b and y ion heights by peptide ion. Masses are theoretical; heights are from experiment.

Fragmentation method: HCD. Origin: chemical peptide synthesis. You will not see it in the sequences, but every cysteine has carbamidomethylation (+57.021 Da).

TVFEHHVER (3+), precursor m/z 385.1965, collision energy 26
(175.119,3%) y1+
(201.123,8%) b2+
(270.648,3%) y4++
(304.162,2%) y2+
(339.178,30%) y5++
(403.230,6%) y3+
(403.699,6%) y6++
(477.234,100%) b4+
(526.767,11%) y8++
(540.289,15%) y4+
(677.348,7%) y5+
(806.390,2%) y6+

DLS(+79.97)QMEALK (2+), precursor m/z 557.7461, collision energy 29
(147.113,93%) y1+
(229.118,44%) b2+
(260.197,100%) y2+
(331.234,72%) y3+
(460.277,25%) y4+
(591.317,50%) y5+
(719.376,25%) y6+
(886.374,77%) y7+

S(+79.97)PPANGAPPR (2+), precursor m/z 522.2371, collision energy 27
(175.119,11%) y1+
(272.172,8%) y2+
(369.224,69%) y3+
(390.212,33%) y8++
(438.738,48%) y9++
(440.262,18%) y4+
(497.283,33%) y5+
(611.326,37%) y6+
(682.363,100%) y7+
(779.416,94%) y8+

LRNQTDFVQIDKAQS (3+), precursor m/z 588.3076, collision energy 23
(106.050,25%) y1+
(234.108,8%) y2+
(270.192,3%) b2+
(305.146,4%) y3+
(307.174,3%) b5++
(331.179,11%) y6++
(364.688,19%) b6++
(395.209,37%) y7++
(433.241,8%) y4+
(438.222,67%) b7++
(444.743,17%) y8++
(487.756,85%) b8++
(512.294,6%) b4+
(518.277,8%) y9++
(548.267,77%) y5+
(551.786,68%) b9++
(608.328,16%) b10++
(613.342,7%) b5+
(661.352,100%) y6+
(665.841,5%) b11++
(728.369,37%) b6+
(729.889,8%) b12++
(765.407,31%) b13++
(789.410,90%) y7+
(829.436,46%) b14++
(875.437,93%) b7+
(888.479,10%) y8+
(974.505,52%) b8+
(1035.547,2%) y9+
(1102.564,16%) b9+
(1215.648,2%) b10+

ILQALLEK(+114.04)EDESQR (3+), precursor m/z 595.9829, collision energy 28
(175.119,8%) y1+
(227.175,61%) b2+
(303.178,7%) y2+
(355.234,24%) b3+
(390.210,24%) y3+
(426.271,25%) b4+
(503.233,29%) y7++
(519.252,24%) y4+
(539.355,9%) b5+
(567.755,26%) y8++
(624.297,60%) y9++
(634.279,43%) y5+
(652.439,2%) b6+
(680.839,43%) y10++
(716.357,79%) y11++
(763.322,56%) y6+
(780.387,100%) y12++
(836.929,54%) y13++
(1005.460,35%) y7+
(1134.502,37%) y8+
(1247.586,20%) y9+
(1360.670,7%) y10+
(1431.707,2%) y11+